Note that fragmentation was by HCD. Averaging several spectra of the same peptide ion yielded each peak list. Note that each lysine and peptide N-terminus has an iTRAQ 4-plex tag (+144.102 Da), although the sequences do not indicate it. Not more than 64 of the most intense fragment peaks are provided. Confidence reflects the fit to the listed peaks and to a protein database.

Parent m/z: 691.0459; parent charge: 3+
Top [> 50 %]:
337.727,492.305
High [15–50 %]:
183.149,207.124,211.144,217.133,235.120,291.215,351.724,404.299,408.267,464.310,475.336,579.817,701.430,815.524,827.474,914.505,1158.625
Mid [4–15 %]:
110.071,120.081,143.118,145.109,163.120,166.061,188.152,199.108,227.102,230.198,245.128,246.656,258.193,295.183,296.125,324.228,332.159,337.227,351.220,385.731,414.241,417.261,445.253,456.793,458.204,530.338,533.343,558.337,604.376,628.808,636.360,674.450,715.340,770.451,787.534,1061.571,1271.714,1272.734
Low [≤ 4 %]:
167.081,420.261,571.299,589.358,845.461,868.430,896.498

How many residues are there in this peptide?
Peptide length = 16 residues.

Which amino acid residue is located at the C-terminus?
Lysine, written K.

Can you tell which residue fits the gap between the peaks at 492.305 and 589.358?
The two peaks differ by 97.053; this matches proline (P), residue mass 97.053.

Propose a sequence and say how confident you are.
1. LPHPILPFSGS(ph)PEALK (confidence 99%)

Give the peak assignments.
110.071 [immonium H]; 120.081 [immonium F]; 145.109 [whole tag]; 183.149 [internal PI-CO]; 199.108 [internal PE-CO]; 207.124 [internal PH-CO]; 211.144 [internal PI]; 217.133 [internal PF-CO]; 227.102 [internal PE]; 230.198 [a1]; 235.120 [internal PH]; 245.128 [internal PF]; 246.656 [b3^2]; 258.193 [b1]; 291.215 [y1]; 295.183 [b4^2]; 324.228 [internal PIL]; 332.159 [internal PFS]; 351.220 [y5^2]; 351.724 [b5^2]; 385.731 [y6-H3PO4^2]; 404.299 [y2]; 408.267 [b6^2]; 414.241 [y7-H3PO4^2]; 445.253 [internal PHPI]; 456.793 [b7^2]; 464.310 [a3]; 475.336 [y3]; 492.305 [b3]; 558.337 [internal PHPIL]; 579.817 [y10-H3PO4^2]; 589.358 [b4]; 604.376 [y4]; 628.808 [y10^2]; 636.360 [y11-H3PO4^2]; 701.430 [y5]; 770.451 [y6-H3PO4]; 787.534 [a6]; 815.524 [b6]; 827.474 [y7-H3PO4]; 868.430 [y6]; 914.505 [y8-H3PO4]; 1061.571 [y9-H3PO4]; 1158.625 [y10-H3PO4]; 1271.714 [y11-H3PO4]; 1272.734 [b11-H3PO4]

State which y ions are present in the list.
y1, y2, y3, y4, y5, y6 and y10.

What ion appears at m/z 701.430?
It is y5 at m/z 701.430: the last 5 residues (PEALK), charge 1+.

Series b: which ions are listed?
b1, b3, b4, b5, b6 and b7.

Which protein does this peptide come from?
FYVE, RhoGEF and PH domain-containing protein 6 (Fgd6, Q69ZL1), residues 547 to 562.